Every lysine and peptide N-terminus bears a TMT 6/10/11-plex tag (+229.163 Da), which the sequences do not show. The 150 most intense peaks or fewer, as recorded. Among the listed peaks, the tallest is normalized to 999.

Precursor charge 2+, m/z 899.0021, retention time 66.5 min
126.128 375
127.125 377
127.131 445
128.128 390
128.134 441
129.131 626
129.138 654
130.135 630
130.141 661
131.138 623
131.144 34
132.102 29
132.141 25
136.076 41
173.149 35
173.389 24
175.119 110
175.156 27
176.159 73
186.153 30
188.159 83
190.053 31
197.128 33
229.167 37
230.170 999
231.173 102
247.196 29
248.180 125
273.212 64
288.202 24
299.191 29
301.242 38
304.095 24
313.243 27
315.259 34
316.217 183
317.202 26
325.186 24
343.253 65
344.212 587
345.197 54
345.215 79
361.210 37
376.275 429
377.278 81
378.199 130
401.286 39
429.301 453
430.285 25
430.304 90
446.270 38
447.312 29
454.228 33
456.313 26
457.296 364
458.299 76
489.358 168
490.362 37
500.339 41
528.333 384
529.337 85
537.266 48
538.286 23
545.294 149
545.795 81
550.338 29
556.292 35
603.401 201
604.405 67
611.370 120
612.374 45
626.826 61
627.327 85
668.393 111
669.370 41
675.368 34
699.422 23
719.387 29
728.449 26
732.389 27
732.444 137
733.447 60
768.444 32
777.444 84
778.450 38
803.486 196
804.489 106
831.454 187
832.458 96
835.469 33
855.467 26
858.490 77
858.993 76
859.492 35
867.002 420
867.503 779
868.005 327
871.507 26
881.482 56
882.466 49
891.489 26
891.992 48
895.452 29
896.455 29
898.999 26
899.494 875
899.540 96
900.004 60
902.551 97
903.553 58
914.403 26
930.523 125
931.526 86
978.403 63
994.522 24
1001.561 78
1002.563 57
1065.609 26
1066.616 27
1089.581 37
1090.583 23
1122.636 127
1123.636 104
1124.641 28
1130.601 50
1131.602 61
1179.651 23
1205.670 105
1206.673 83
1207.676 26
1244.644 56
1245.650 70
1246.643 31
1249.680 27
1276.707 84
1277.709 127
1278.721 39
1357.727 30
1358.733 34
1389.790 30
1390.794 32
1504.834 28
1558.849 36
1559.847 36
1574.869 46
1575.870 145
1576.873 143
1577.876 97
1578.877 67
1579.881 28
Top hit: NIAM[Oxidation]GYVAENLK (high, 99%)
Calculated mass: 1795.9908 Da | Precursor error: -0.6 ppm | Matched intensity: 77% | Bond coverage: 11 of 11 | Source protein: Aminomethyltransferase (Gcst, Q5BII9) | Position in protein: 363-374 | Protein's organism: Drosophila melanogaster | Neutral mass: 1795.990 Da
Marked peaks: {"126.13": "reporter", "127.13": "reporter", "127.13": "reporter", "128.13": "reporter", "128.13": "reporter", "129.13": "reporter", "129.14": "reporter", "130.14": "reporter", "130.14": "reporter", "131.14": "reporter", "131.14": "reporter", "132.14": "reporter isotope", "136.08": "Imm-Y", "230.17": "intact tag", "231.17": "intact tag isotope", "316.22": "a1", "344.21": "b1", "345.22": "b1 isotope", "376.28": "y1", "377.28": "y1 isotope", "429.30": "a2", "430.30": "a2 isotope", "457.30": "b2", "458.30": "b2 isotope", "489.36": "y2", "490.36": "y2 isotope", "500.34": "a3", "528.33": "b3", "529.34": "b3 isotope", "603.40": "y3", "604.41": "y3 isotope", "611.37": "b4-CH4SO", "612.37": "b4-CH4SO isotope", "626.83": "y9-NH3^2+", "627.33": "y9-NH3^2+ isotope", "668.39": "b5-CH4SO", "675.37": "b4", "732.39": "b5", "732.44": "y4", "733.45": "y4 isotope", "803.49": "y5", "804.49": "y5 isotope", "831.45": "b6-CH4SO", "832.46": "b6-CH4SO isotope", "867.00": "precursor-CH4SO^2+", "867.50": "precursor-CH4SO^2+ isotope", "868.01": "precursor-CH4SO^2+ 2nd isotope", "895.45": "b6", "896.46": "b6 isotope", "899.00": "precursor^2+", "902.55": "y6", "903.55": "y6 isotope", "930.52": "b7-CH4SO", "931.53": "b7-CH4SO isotope", "994.52": "b7", "1001.56": "b8-CH4SO", "1002.56": "b8-CH4SO isotope", "1065.61": "y7", "1066.62": "y7 isotope", "1122.64": "y8", "1123.64": "y8 isotope", "1124.64": "y8 2nd isotope", "1130.60": "b9-CH4SO", "1131.60": "b9-CH4SO isotope", "1205.67": "y9-CH4SO", "1206.67": "y9-CH4SO isotope", "1207.68": "y9-CH4SO 2nd isotope", "1244.64": "b10-CH4SO", "1245.65": "b10-CH4SO isotope", "1246.64": "b10-CH4SO 2nd isotope", "1276.71": "y10-CH4SO", "1277.71": "y10-CH4SO isotope", "1278.72": "y10-CH4SO 2nd isotope", "1357.73": "b11-CH4SO", "1358.73": "b11-CH4SO isotope", "1389.79": "y11-CH4SO", "1390.79": "y11-CH4SO isotope"}

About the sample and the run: Organism: Drosophila melanogaster. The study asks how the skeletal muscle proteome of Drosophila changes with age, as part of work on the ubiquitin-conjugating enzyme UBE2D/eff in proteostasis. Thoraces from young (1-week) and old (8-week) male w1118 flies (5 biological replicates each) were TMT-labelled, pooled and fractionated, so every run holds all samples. Recorded for this sample: run type: fraction series; strain: w1118; material: thorax (skeletal muscle), male; mixed conditions: age 1 week and 8 weeks; fraction: 1. Enzyme: trypsin. Mass spectrometer Orbitrap Fusion, fragmentation HCD.